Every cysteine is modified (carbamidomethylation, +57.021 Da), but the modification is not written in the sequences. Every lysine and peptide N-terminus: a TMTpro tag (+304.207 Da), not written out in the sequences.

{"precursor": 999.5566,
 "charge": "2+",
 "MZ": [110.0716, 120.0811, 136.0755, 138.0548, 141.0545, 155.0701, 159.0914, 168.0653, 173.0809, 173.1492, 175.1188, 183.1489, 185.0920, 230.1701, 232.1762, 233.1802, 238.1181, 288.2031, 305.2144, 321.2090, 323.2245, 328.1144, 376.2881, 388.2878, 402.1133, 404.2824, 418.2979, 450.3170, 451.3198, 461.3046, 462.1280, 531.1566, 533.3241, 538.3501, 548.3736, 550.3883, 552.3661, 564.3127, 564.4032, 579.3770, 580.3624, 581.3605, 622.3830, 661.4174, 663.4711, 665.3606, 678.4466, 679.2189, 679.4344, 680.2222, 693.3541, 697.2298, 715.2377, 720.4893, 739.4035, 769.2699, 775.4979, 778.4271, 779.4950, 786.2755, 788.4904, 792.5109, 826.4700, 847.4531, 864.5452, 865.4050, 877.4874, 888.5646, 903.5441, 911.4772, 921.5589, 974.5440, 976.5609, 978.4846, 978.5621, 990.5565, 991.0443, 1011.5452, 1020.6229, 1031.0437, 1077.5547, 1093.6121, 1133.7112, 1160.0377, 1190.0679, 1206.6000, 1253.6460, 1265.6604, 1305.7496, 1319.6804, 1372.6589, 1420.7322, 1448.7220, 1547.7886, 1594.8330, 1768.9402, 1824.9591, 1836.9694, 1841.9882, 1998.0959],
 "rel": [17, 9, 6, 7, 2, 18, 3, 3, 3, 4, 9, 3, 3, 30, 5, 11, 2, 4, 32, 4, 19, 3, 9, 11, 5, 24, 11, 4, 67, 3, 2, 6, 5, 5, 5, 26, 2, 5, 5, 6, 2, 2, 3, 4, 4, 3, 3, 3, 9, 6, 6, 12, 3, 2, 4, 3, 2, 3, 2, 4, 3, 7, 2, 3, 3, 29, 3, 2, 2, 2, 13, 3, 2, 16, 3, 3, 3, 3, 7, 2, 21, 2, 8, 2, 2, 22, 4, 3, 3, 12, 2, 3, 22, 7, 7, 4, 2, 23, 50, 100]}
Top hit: VCEGDIVQ[Deamidated]LEVK 99%
PTMs: deamidation on Q8
Molecular formula: C75[13C]14H150N16[15N]4O28S
Cleavages seen: 10 of 11
Observed mass: 1997.099 Da
Residues the ladder does not order: G4-D5
Ions assigned:
intact tag	305.2144
a1	376.2881
b1	404.2824
y1	451.3198
CEGD internal	462.1280
y2	550.3883
b2	564.3127
y3-H2O	661.4174
a3	665.3606
y3	679.4344
b3	693.3541
y4	792.5109
b5	865.4050
y5-H2O	903.5441
y5	921.5589
b6	978.4846
parent-H2O²⁺	990.5565
parent-NH3²⁺	991.0443
y6	1020.6229
b7	1077.5547
y7	1133.7112
b8	1206.6000
y9	1305.7496
b9	1319.6804
a10	1420.7322
b10	1448.7220
b11	1547.7886
y11	1594.8330
parent	1998.0959

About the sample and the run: The specimen is from Python bivittatus. Cleaved with trypsin. Recorded on Q Exactive HF-X. Fragment peaks have been charge-reduced to 1+ wherever their charge could be determined.